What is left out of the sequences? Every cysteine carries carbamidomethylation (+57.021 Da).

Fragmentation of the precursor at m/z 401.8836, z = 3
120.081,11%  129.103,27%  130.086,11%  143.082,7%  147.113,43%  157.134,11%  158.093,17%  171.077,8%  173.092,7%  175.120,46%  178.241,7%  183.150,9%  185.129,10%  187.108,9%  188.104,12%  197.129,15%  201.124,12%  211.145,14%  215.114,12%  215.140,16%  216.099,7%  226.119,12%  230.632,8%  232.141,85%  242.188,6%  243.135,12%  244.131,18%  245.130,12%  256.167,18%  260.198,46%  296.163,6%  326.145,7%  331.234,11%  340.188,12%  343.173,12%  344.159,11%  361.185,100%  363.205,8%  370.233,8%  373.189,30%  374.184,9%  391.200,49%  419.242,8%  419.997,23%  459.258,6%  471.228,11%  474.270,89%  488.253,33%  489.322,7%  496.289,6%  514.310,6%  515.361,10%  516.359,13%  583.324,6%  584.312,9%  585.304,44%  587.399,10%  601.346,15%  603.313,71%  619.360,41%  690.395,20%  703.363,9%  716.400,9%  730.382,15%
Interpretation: DKFPLEIEGR (very high)
Modifications: none
Monoisotopic mass: 1202.6295 Da
Error: -0.5 ppm
Bonds covered: 8 of 9
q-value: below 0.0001
Organism: Caenorhabditis elegans
Residues the ladder does not order: D1-K2
Assigned peaks:
120.081,imm. F
158.093,y1-17
175.120,y1
183.150,int. PL-28
211.145,int. PL
215.114,y2-17
215.140,int. LE-28
226.119,b2-18
232.141,y2
243.135,int. LE
244.131,b2
245.130,int. FP
340.188,int. PLE
343.173,y3-18
344.159,y3-17
361.185,y3
363.205,a3
373.189,b3-18
391.200,b3
471.228,b4-17
474.270,y4
488.253,b4
583.324,b5-18
584.312,b5-17
585.304,y5-18
603.313,y5
716.400,y6
730.382,b6

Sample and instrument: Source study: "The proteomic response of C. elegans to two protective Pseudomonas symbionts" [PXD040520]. The sample under study is from Caenorhabditis elegans. Conditions of this sample: material: whole body; genotype: wild type; treatment: Escherichia coli OP50 (control); time: 12 h post L4 (young adult); medium: peptone-free medium plates. The proteins underwent trypsin digestion. The instrument was Orbitrap Fusion Lumos, and the fragmentation method was HCD.